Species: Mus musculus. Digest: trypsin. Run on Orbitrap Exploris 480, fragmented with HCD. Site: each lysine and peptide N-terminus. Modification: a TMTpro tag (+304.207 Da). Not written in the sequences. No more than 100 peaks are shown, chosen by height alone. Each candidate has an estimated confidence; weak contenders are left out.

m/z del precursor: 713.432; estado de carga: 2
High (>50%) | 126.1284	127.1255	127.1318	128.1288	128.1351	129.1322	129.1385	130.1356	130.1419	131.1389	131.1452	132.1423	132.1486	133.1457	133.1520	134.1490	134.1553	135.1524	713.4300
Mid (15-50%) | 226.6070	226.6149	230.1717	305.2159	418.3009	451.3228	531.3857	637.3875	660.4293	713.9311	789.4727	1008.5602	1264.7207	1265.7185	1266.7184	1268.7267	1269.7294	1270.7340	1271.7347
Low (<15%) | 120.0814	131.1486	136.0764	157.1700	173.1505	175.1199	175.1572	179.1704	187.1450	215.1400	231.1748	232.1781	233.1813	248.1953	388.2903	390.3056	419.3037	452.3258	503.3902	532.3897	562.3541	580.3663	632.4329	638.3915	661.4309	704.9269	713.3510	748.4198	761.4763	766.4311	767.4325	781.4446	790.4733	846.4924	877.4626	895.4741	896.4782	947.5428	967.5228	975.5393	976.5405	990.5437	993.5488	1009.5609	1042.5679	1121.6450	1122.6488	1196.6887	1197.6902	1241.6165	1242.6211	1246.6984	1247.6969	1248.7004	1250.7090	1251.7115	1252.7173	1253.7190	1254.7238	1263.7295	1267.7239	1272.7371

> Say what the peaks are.
tag reporter (129.14); tag reporter (130.14); tag reporter (127.13); tag reporter (128.13); tag reporter (126.13); tag reporter (130.14); tag reporter (132.14); tag reporter (128.14); tag reporter (129.13); tag reporter (127.13); tag reporter (135.15); tag reporter (131.14); tag reporter (131.15); tag reporter (134.16); tag reporter (133.15); tag reporter (132.15); precursor++ (713.43); tag reporter (134.15); tag reporter (133.15); b1+ (418.30); precursor++ M+1 (713.93); y1+ (451.32); cleaved tag (305.22); y3+ (637.39); b2+ (531.39); b3+ (660.43); b4+ (789.47); y6+ (1008.56); y4+ (766.43); a1+ (390.31); y5+ (895.47); b6+ (975.54); b6+ M+1 (976.54); y6+ M+1 (1009.56); b5+ (846.49); y1+ M+1 (452.33); b3+ M+1 (661.43); a3+ (632.43); b4+ M+1 (790.47); y2+ (580.37); y4+ M+1 (767.43); y5+ M+1 (896.48); y4-H2O+ (748.42); b2+ M+1 (532.39); a4+ (761.48); b1+ M+1 (419.30); y6-H2O+ (990.54); y3+ M+1 (638.39); y5-H2O+ (877.46); y2-H2O+ (562.35); tag reporter (131.15); a2+ (503.39); a6+ (947.54)

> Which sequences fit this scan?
{"LLEEGEK": 0.99}

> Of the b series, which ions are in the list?
b1, b2, b3, b4, b5 and b6.

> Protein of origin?
WD repeat and FYVE domain-containing protein 3 (Wdfy3, Q6VNB8), residues 2511 to 2517.